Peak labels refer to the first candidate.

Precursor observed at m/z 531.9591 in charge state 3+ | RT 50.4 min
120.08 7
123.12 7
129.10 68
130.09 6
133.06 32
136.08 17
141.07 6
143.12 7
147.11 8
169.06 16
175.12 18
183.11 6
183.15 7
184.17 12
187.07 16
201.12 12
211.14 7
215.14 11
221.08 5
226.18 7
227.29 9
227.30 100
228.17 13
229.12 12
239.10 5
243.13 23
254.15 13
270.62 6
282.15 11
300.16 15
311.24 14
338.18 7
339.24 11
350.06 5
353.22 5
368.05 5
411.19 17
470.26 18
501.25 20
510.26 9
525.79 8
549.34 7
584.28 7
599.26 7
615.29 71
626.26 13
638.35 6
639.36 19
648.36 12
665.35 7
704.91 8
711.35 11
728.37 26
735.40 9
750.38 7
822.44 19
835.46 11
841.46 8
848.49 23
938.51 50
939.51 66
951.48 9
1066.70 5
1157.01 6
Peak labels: 175.12 y1 +R | 338.18 y2 +Y | 501.25 y3 +Y | 615.29 y4 +N | 728.37 y5 +L | 841.46 y6 +I | 938.51 y7 +P | 187.07 b2 +EG | 300.16 b3 +L | 711.35 y5-NH3 | 169.06 b2-H2O | 282.15 b3-H2O | 411.19 b4-H2O | 510.26 b5-H2O | 638.35 b6-H2O | 735.40 b7-H2O | 848.49 b8-H2O | 339.24 int(KPI) | 136.08 immonium Y
Sequences that fit:
1) EGLEVKPILNYYR [0.99]
PTMs: none | Calculated monoisotopic mass: 1592.8562 Da | Share of listed intensity explained: 36% | Backbone bonds with an ion: 9 of 12 | Source protein: Integrin alpha-8 (ITGA8, P53708) | Taxon: Homo sapiens | Observed mass: 1592.855 Da

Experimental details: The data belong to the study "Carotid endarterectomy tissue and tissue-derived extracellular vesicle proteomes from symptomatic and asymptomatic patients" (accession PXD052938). Taxon: Homo sapiens. The digesting enzyme was trypsin. For these measurements the instrument was Orbitrap Exploris 480 and fragmentation was done by HCD.